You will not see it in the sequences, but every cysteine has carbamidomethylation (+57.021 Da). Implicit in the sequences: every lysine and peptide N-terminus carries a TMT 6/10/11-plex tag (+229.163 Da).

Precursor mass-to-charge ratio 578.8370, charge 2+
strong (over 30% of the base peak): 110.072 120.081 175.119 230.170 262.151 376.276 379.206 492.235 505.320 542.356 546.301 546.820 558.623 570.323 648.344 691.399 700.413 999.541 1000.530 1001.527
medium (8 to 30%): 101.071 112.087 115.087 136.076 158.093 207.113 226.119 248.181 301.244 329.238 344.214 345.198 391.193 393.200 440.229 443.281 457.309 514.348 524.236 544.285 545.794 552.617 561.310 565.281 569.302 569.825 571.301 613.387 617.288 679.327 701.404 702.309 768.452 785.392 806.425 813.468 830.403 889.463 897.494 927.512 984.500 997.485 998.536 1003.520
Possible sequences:
1. NLGVSPQGR 95%
Precursor mass error: +2.7 ppm | Matched intensity: 20% | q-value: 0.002 | From protein: Uncharacterized protein C6orf47 homolog (G4, Q6MG51) | Location: 126-134 | Species: Rattus norvegicus | Observed mass: 1155.659 Da
What each peak is: 175.12 is y(1) +R, 544.29 is y(5), 344.21 is b(1) +N, 613.39 is b(4) +LGV, 700.41 is b(5) +S, 158.09 is y(1)-NH3, 440.23 is y(4)-NH3, 570.32 is prec-NH3 2+, 101.07 is immonium Q, 112.09 is immonium R-NH3, 230.17 is intact tag
Looks chimeric with: VNVPEESR [z=2] - 262.15 is y(2), 391.19 is y(3), 443.28 is b(2), 617.29 is y(5), 768.45 is b(5), 830.40 is y(7), 897.49 is b(6)

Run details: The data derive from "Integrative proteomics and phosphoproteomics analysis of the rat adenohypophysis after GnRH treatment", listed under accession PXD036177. The sample is from Rattus norvegicus. Recorded for this sample: material: adenohypophysis; multiplexed conditions: negative control and GnRH (gonadorelin) treated. Proteins were cut into peptides with trypsin. The fragmentation method was HCD, and the measurements were made on Q Exactive HF.